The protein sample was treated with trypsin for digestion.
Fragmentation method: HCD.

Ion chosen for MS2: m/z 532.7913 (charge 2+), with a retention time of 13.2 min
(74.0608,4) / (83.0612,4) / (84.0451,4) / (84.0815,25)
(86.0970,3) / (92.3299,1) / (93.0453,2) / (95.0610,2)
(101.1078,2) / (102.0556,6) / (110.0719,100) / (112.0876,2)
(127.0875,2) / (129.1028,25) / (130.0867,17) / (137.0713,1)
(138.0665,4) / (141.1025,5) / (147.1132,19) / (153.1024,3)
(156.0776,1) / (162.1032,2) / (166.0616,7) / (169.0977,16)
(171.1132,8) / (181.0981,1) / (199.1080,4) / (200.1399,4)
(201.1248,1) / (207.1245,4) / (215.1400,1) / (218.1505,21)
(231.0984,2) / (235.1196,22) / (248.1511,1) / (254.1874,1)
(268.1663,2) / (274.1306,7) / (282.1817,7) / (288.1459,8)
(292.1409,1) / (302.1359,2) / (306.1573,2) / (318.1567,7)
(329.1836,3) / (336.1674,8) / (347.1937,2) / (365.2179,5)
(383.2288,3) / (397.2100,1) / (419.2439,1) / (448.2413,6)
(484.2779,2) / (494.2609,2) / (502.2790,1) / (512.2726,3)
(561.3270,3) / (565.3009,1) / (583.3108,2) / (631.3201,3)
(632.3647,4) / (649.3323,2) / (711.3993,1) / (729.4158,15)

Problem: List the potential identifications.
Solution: TPHPALTEAK (confidence 99%)

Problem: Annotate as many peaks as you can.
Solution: 147.1132 y1; 218.1505 y2; 347.1937 y3; 448.2413 y4; 561.3270 y5; 632.3647 y6; 729.4158 y7; 199.1080 b2; 336.1674 b3; 129.1028 y1-18; 130.0867 y1-17; 200.1399 y2-18; 201.1248 y2-17; 329.1836 y3-18; 711.3993 y7-18; 181.0981 b2-18; 318.1567 b3-18; 74.0608 a1; 171.1132 a2; 141.1025 int(PA-28); 169.0977 int(PA); 207.1245 int(PH-28); 215.1400 int(LT); 231.0984 int(TE); 235.1196 int(PH); 282.1817 int(PAL); 302.1359 int(TEA); 306.1573 int(HPA); 383.2288 int(PALT); 419.2439 int(HPAL); 512.2726 int(PALTE); 583.3108 int(PALTEA); 84.0451 immonium E-18; 84.0815 immonium K-17; 86.0970 immonium L/I; 101.1078 immonium K; 102.0556 immonium E; 110.0719 immonium H

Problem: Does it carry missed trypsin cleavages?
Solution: No site was missed.

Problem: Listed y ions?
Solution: y1, y2, y3, y4, y5, y6 and y7.

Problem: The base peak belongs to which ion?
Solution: The peak at m/z 110.0719 comes from immonium H, that is, the immonium ion of histidine.

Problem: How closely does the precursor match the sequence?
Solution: The m/z should be 532.7904 in theory, so the error is +1.7 ppm.